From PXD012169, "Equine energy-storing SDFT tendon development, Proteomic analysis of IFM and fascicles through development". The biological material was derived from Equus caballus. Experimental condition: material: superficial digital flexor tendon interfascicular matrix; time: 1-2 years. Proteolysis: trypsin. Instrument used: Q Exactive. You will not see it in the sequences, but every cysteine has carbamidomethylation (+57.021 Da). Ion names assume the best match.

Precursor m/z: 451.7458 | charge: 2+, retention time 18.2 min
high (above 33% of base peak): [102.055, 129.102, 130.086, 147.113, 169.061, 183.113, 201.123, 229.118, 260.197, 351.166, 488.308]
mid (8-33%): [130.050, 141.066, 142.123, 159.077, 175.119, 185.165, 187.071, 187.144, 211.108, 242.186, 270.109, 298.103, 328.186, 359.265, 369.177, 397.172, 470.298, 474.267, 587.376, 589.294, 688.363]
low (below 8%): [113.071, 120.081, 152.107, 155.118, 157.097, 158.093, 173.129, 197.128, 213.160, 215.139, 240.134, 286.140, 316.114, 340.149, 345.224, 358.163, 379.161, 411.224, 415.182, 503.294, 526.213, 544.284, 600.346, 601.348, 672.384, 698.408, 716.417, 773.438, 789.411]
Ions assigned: a1 = 102.055, y1-H2O = 129.102, y1-NH3 = 130.086, y1 = 147.113, a2 = 159.077, b2-H2O = 169.061, int VL-CO = 185.165, b2 = 187.071, int EV-CO = 201.123, int EV-H2O = 211.108, int VL = 213.160, int EV = 229.118, y2-H2O = 242.186, y2 = 260.197, int GEV = 286.140, b3-H2O = 298.103, b3 = 316.114, int VEV = 328.186, int EVE-H2O = 340.149, int EVE = 358.163, y3 = 359.265, b4-H2O = 397.172, b4 = 415.182, y4-H2O = 470.298, y4 = 488.308, b5-H2O = 526.213, y5 = 587.376, y6-H2O = 698.408, y6 = 716.417, y7 = 773.438
Best candidate: EGEVEVLK, 99%
Monoisotopic mass: 901.4757 Da
Mass error: +1.5 ppm
Protein: Caveolae associated protein 1 (CAVIN1, F7CS30)
Residues: 361-368
Species: Equus caballus